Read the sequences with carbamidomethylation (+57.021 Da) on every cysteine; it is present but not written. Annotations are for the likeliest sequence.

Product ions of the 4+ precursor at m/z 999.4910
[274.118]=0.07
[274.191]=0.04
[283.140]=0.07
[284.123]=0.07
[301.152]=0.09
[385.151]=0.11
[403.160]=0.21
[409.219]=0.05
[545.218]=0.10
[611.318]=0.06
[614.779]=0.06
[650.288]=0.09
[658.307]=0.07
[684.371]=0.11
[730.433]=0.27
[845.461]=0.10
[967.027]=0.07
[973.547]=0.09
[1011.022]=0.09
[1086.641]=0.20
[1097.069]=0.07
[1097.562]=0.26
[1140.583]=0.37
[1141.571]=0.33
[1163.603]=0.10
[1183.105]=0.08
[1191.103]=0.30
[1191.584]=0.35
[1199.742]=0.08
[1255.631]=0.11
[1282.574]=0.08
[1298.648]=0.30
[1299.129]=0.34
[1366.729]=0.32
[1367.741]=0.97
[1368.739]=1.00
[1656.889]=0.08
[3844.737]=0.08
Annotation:
283.14: b3-H2O
284.12: b3-NH3
301.15: b3
545.22: b5
658.31: b6
730.43: y5
845.46: y6
973.55: y7
1086.64: y8
1097.07: y17^2+
1097.56: y17^2+ M+1
1140.58: y18^2+
1191.10: y19^2+
1199.74: y9
1282.57: b12-NH3
1298.65: y21^2+
1656.89: y12
Candidates:
- NSVDELNNNVEAVSQTSSSSFQYMYLLKDLWQKR as its M+1 isotope	0.90
Elemental formula: C174H269N47O59S; Explained intensity: 36%; From protein: Fibrinogen beta chain (FGB, P02675); Position in protein: 125-158; Protein's organism: Homo sapiens; Measured neutral mass: 3993.935 Da (M+1 peak); Residues the ladder does not order: N1-V3, D4-E5, N7-V13, S14-Q15, S18-Q22, Y23-Y25, L30-R34

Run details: Organism of origin: Homo sapiens. Sample details: material: colon mucosa biopsy; clinical group: rheumatoid arthritis, gastrointestinal healthy; method: label-free LC-MS/MS, Q Exactive Plus, positive DDA. Protease for the digest: trypsin. The method of fragmentation was HCD.